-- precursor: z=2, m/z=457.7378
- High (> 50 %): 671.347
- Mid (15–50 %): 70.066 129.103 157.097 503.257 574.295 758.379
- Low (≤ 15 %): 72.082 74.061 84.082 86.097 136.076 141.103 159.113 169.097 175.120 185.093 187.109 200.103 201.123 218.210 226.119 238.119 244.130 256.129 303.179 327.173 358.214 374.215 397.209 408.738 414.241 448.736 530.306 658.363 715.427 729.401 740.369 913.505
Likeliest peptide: GVSPAEAQR
Confidence: confident
Elemental formula: C37H63N13O14 | Theoretical neutral mass: 913.4617 Da | Bond coverage: 7 of 8 | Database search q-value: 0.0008 | Precursor neutral mass: 913.461 Da
Assignments:
y1: 175.120
y2: 303.179
y3: 374.215
y4: 503.257
y5: 574.295
y6: 671.347
y7: 758.379
b2: 157.097
b3: 244.130
y6-H2O++: 327.173
b3-H2O: 226.119
a2: 129.103
precursor-H2O++: 448.736
internal PA-CO: 141.103
internal VS-CO: 159.113
internal PA: 169.097
internal SP: 185.093
internal VS: 187.109
internal AQ: 200.103
internal SPA-H2O: 238.119
internal SPA: 256.129
imm(P): 70.066
imm(V): 72.082

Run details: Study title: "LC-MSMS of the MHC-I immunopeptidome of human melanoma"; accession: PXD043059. Derived from Homo sapiens. Recorded for this sample: extract: MHC class I immunoprecipitated peptides. No protease was used to prepare these peptides. Note that the instrument was orbitrap.